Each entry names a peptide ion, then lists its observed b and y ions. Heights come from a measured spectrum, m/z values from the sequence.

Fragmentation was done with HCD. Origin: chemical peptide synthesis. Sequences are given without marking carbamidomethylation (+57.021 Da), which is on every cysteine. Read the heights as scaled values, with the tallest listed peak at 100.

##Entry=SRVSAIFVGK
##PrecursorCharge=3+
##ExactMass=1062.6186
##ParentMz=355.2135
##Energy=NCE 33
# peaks
m/z = 147.113 | ab = 30.0 | assignment = y1
m/z = 204.134 | ab = 93.0 | assignment = y2
m/z = 225.639 | ab = 4.0 | assignment = y4 2+
m/z = 244.140 | ab = 14.0 | assignment = b2
m/z = 251.143 | ab = 3.0 | assignment = b5 2+
m/z = 303.203 | ab = 44.0 | assignment = y3
m/z = 343.209 | ab = 4.0 | assignment = b3
m/z = 430.241 | ab = 25.0 | assignment = b4
m/z = 450.271 | ab = 39.0 | assignment = y4
m/z = 501.278 | ab = 100.0 | assignment = b5
m/z = 614.362 | ab = 17.0 | assignment = b6
m/z = 761.430 | ab = 3.0 | assignment = b7

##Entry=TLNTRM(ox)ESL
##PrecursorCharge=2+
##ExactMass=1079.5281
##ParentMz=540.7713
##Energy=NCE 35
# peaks
m/z = 132.102 | ab = 11.5 | assignment = y1
m/z = 215.139 | ab = 33.3 | assignment = b2
m/z = 219.134 | ab = 13.8 | assignment = y2
m/z = 329.182 | ab = 2.3 | assignment = b3
m/z = 475.224 | ab = 1.1 | assignment = b8 2+
m/z = 495.212 | ab = 1.1 | assignment = y4
m/z = 586.331 | ab = 5.7 | assignment = b5
m/z = 651.313 | ab = 6.9 | assignment = y5
m/z = 733.366 | ab = 3.4 | assignment = b6
m/z = 752.361 | ab = 17.2 | assignment = y6
m/z = 862.409 | ab = 9.2 | assignment = b7
m/z = 866.404 | ab = 100.0 | assignment = y7
m/z = 949.441 | ab = 4.6 | assignment = b8
m/z = 979.488 | ab = 4.6 | assignment = y8

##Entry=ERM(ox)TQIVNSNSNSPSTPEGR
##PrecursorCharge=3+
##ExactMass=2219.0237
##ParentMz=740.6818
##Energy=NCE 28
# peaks
m/z = 175.119 | ab = 1.0 | assignment = y1
m/z = 229.622 | ab = 4.0 | assignment = y4 2+
m/z = 232.140 | ab = 9.0 | assignment = y2
m/z = 331.650 | ab = 2.0 | assignment = b5 2+
m/z = 372.188 | ab = 31.0 | assignment = y7 2+
m/z = 388.192 | ab = 9.0 | assignment = b6 2+
m/z = 415.704 | ab = 6.0 | assignment = y8 2+
m/z = 437.726 | ab = 6.0 | assignment = b7 2+
m/z = 458.236 | ab = 47.0 | assignment = y4
m/z = 494.748 | ab = 4.0 | assignment = b8 2+
m/z = 534.234 | ab = 3.0 | assignment = b4
m/z = 538.264 | ab = 10.0 | assignment = b9 2+
m/z = 559.283 | ab = 8.0 | assignment = y5
m/z = 573.263 | ab = 1.0 | assignment = y11 2+
m/z = 595.285 | ab = 1.0 | assignment = b10 2+
m/z = 616.779 | ab = 1.0 | assignment = y12 2+
m/z = 638.801 | ab = 12.0 | assignment = b11 2+
m/z = 646.315 | ab = 13.0 | assignment = y6
m/z = 662.293 | ab = 17.0 | assignment = b5
m/z = 673.800 | ab = 3.0 | assignment = y13 2+
m/z = 695.823 | ab = 2.0 | assignment = b12 2+
m/z = 723.334 | ab = 14.0 | assignment = y14 2+
m/z = 739.339 | ab = 19.0 | assignment = b13 2+
m/z = 743.368 | ab = 100.0 | assignment = y7
m/z = 775.377 | ab = 36.0 | assignment = b6
m/z = 830.400 | ab = 27.0 | assignment = y8
m/z = 874.445 | ab = 35.0 | assignment = b7
m/z = 944.443 | ab = 19.0 | assignment = y9
m/z = 988.488 | ab = 14.0 | assignment = b8
m/z = 1031.475 | ab = 15.0 | assignment = y10
m/z = 1075.520 | ab = 5.0 | assignment = b9
m/z = 1145.518 | ab = 6.0 | assignment = y11
m/z = 1189.563 | ab = 5.0 | assignment = b10
m/z = 1232.550 | ab = 5.0 | assignment = y12
m/z = 1276.595 | ab = 3.0 | assignment = b11
m/z = 1346.593 | ab = 7.0 | assignment = y13
m/z = 1390.638 | ab = 4.0 | assignment = b12
m/z = 1477.670 | ab = 4.0 | assignment = b13

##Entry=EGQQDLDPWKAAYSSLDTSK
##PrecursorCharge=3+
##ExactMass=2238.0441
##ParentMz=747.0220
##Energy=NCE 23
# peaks
m/z = 315.130 | ab = 10.0 | assignment = b3
m/z = 450.219 | ab = 5.0 | assignment = y4
m/z = 450.719 | ab = 15.0 | assignment = y8 2+
m/z = 558.215 | ab = 5.0 | assignment = b5
m/z = 563.304 | ab = 10.0 | assignment = y5
m/z = 585.804 | ab = 15.0 | assignment = y11 2+
m/z = 634.799 | ab = 15.0 | assignment = b11 2+
m/z = 650.336 | ab = 25.0 | assignment = y6
m/z = 670.318 | ab = 15.0 | assignment = b12 2+
m/z = 671.299 | ab = 5.0 | assignment = b6
m/z = 727.370 | ab = 100.0 | assignment = y13 2+
m/z = 737.368 | ab = 70.0 | assignment = y7
m/z = 751.849 | ab = 5.0 | assignment = b13 2+
m/z = 784.883 | ab = 45.0 | assignment = y14 2+
m/z = 786.326 | ab = 20.0 | assignment = b7
m/z = 841.425 | ab = 35.0 | assignment = y15 2+
m/z = 898.939 | ab = 65.0 | assignment = y16 2+
m/z = 900.431 | ab = 80.0 | assignment = y8
m/z = 962.968 | ab = 45.0 | assignment = y17 2+
m/z = 971.468 | ab = 30.0 | assignment = y9
m/z = 1042.505 | ab = 25.0 | assignment = y10
m/z = 1069.458 | ab = 5.0 | assignment = b9

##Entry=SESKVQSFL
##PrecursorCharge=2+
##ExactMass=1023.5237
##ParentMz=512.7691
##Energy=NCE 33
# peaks
m/z = 132.102 | ab = 94.0 | assignment = y1
m/z = 217.082 | ab = 100.0 | assignment = b2
m/z = 279.170 | ab = 52.0 | assignment = y2
m/z = 304.114 | ab = 9.0 | assignment = b3
m/z = 330.172 | ab = 6.0 | assignment = b6 2+
m/z = 366.202 | ab = 6.0 | assignment = y3
m/z = 373.688 | ab = 10.0 | assignment = b7 2+
m/z = 432.209 | ab = 12.0 | assignment = b4
m/z = 494.261 | ab = 13.0 | assignment = y4
m/z = 531.277 | ab = 40.0 | assignment = b5
m/z = 593.329 | ab = 3.0 | assignment = y5
m/z = 659.336 | ab = 41.0 | assignment = b6
m/z = 721.424 | ab = 9.0 | assignment = y6
m/z = 746.368 | ab = 72.0 | assignment = b7
m/z = 808.456 | ab = 72.0 | assignment = y7
m/z = 893.436 | ab = 14.0 | assignment = b8
m/z = 937.499 | ab = 3.0 | assignment = y8

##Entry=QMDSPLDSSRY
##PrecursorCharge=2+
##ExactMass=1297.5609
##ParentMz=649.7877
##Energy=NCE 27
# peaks
m/z = 182.081 | ab = 8.0 | assignment = y1
m/z = 260.106 | ab = 11.0 | assignment = b2
m/z = 338.182 | ab = 3.0 | assignment = y2
m/z = 375.133 | ab = 6.0 | assignment = b3
m/z = 419.209 | ab = 46.0 | assignment = y7 2+
m/z = 425.214 | ab = 8.0 | assignment = y3
m/z = 462.165 | ab = 5.0 | assignment = b4
m/z = 462.725 | ab = 9.0 | assignment = y8 2+
m/z = 512.246 | ab = 36.0 | assignment = y4
m/z = 559.251 | ab = 8.0 | assignment = b10 2+
m/z = 627.273 | ab = 50.0 | assignment = y5
m/z = 740.357 | ab = 19.0 | assignment = y6
m/z = 837.410 | ab = 100.0 | assignment = y7
m/z = 924.442 | ab = 33.0 | assignment = y8
m/z = 1039.469 | ab = 59.0 | assignment = y9
m/z = 1170.510 | ab = 10.0 | assignment = y10

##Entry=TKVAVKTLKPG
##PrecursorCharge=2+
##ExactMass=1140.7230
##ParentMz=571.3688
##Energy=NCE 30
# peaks
m/z = 173.092 | ab = 100.0 | assignment = y2
m/z = 230.150 | ab = 33.0 | assignment = b2
m/z = 301.187 | ab = 9.0 | assignment = y3
m/z = 329.218 | ab = 19.0 | assignment = b3
m/z = 400.255 | ab = 10.0 | assignment = b4
m/z = 456.797 | ab = 11.0 | assignment = y9 2+
m/z = 485.326 | ab = 13.0 | assignment = b9 2+
m/z = 499.324 | ab = 13.0 | assignment = b5
m/z = 515.319 | ab = 4.0 | assignment = y5
m/z = 520.845 | ab = 5.0 | assignment = y10 2+
m/z = 533.853 | ab = 6.0 | assignment = b10 2+
m/z = 627.419 | ab = 8.0 | assignment = b6
m/z = 643.414 | ab = 12.0 | assignment = y6
m/z = 728.466 | ab = 4.0 | assignment = b7
m/z = 742.482 | ab = 4.0 | assignment = y7
m/z = 813.519 | ab = 22.0 | assignment = y8
m/z = 841.551 | ab = 23.0 | assignment = b8
m/z = 912.588 | ab = 26.0 | assignment = y9
m/z = 969.646 | ab = 30.0 | assignment = b9

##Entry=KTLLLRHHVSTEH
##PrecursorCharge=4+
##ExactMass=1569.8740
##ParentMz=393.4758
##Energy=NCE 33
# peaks
m/z = 156.077 | ab = 100.0 | assignment = y1
m/z = 230.150 | ab = 2.0 | assignment = b2
m/z = 285.119 | ab = 8.0 | assignment = y2
m/z = 343.234 | ab = 6.0 | assignment = b3
m/z = 355.167 | ab = 12.0 | assignment = y6 2+
m/z = 386.167 | ab = 6.0 | assignment = y3
m/z = 410.223 | ab = 6.0 | assignment = y10 3+
m/z = 423.696 | ab = 2.0 | assignment = y7 2+
m/z = 431.785 | ab = 5.0 | assignment = b7 2+
m/z = 447.918 | ab = 6.0 | assignment = y11 3+
m/z = 473.199 | ab = 29.0 | assignment = y4
m/z = 481.600 | ab = 11.0 | assignment = y12 3+
m/z = 500.314 | ab = 5.0 | assignment = b8 2+
m/z = 501.747 | ab = 2.0 | assignment = y8 2+
m/z = 558.289 | ab = 8.0 | assignment = y9 2+
m/z = 572.267 | ab = 7.0 | assignment = y5
m/z = 614.831 | ab = 15.0 | assignment = y10 2+
m/z = 671.373 | ab = 2.0 | assignment = y11 2+
m/z = 709.326 | ab = 2.0 | assignment = y6

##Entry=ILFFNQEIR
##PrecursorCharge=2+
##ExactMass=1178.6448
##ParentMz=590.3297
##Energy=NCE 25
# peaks
m/z = 175.119 | ab = 4.0 | assignment = y1
m/z = 227.175 | ab = 45.0 | assignment = b2
m/z = 288.203 | ab = 4.0 | assignment = y2
m/z = 330.177 | ab = 1.0 | assignment = y5 2+
m/z = 374.244 | ab = 12.0 | assignment = b3
m/z = 403.711 | ab = 2.0 | assignment = y6 2+
m/z = 417.246 | ab = 4.0 | assignment = y3
m/z = 477.246 | ab = 46.0 | assignment = y7 2+
m/z = 521.312 | ab = 2.0 | assignment = b4
m/z = 533.788 | ab = 12.0 | assignment = y8 2+
m/z = 545.304 | ab = 7.0 | assignment = y4
m/z = 659.347 | ab = 26.0 | assignment = y5
m/z = 806.416 | ab = 42.0 | assignment = y6
m/z = 892.456 | ab = 1.0 | assignment = b7
m/z = 953.484 | ab = 100.0 | assignment = y7
m/z = 1066.568 | ab = 10.0 | assignment = y8

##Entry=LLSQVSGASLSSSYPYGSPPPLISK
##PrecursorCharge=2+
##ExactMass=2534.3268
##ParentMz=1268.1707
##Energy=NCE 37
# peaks
m/z = 147.113 | ab = 2.0 | assignment = y1
m/z = 227.175 | ab = 18.0 | assignment = b2
m/z = 234.145 | ab = 8.0 | assignment = y2
m/z = 314.207 | ab = 5.0 | assignment = b3
m/z = 347.229 | ab = 6.0 | assignment = y3
m/z = 442.266 | ab = 7.0 | assignment = b4
m/z = 460.313 | ab = 1.0 | assignment = y4
m/z = 541.334 | ab = 5.0 | assignment = b5
m/z = 557.366 | ab = 17.0 | assignment = y5
m/z = 628.366 | ab = 1.0 | assignment = b6
m/z = 654.419 | ab = 50.0 | assignment = y6
m/z = 751.471 | ab = 100.0 | assignment = y7
m/z = 756.425 | ab = 2.0 | assignment = b8
m/z = 838.503 | ab = 5.0 | assignment = y8
m/z = 895.525 | ab = 4.0 | assignment = y9
m/z = 1155.641 | ab = 11.0 | assignment = y11
m/z = 1318.704 | ab = 1.0 | assignment = y12
m/z = 1579.800 | ab = 1.0 | assignment = y15

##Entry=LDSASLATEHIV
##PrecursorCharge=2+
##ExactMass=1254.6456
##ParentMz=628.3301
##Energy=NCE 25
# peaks
m/z = 118.086 | ab = 4.0 | assignment = y1
m/z = 229.118 | ab = 88.0 | assignment = b2
m/z = 231.170 | ab = 8.0 | assignment = y2
m/z = 316.150 | ab = 34.0 | assignment = b3
m/z = 368.229 | ab = 18.0 | assignment = y3
m/z = 387.187 | ab = 15.0 | assignment = b4
m/z = 435.240 | ab = 4.0 | assignment = y8 2+
m/z = 474.219 | ab = 19.0 | assignment = b5
m/z = 497.272 | ab = 12.0 | assignment = y4
m/z = 513.249 | ab = 15.0 | assignment = b10 2+
m/z = 514.275 | ab = 11.0 | assignment = y10 2+
m/z = 569.791 | ab = 15.0 | assignment = b11 2+
m/z = 587.304 | ab = 17.0 | assignment = b6
m/z = 598.320 | ab = 59.0 | assignment = y5
m/z = 658.341 | ab = 11.0 | assignment = b7
m/z = 669.357 | ab = 100.0 | assignment = y6
m/z = 782.441 | ab = 44.0 | assignment = y7
m/z = 869.473 | ab = 92.0 | assignment = y8
m/z = 940.510 | ab = 29.0 | assignment = y9
m/z = 1025.490 | ab = 11.0 | assignment = b10
m/z = 1027.542 | ab = 75.0 | assignment = y10
m/z = 1142.569 | ab = 26.0 | assignment = y11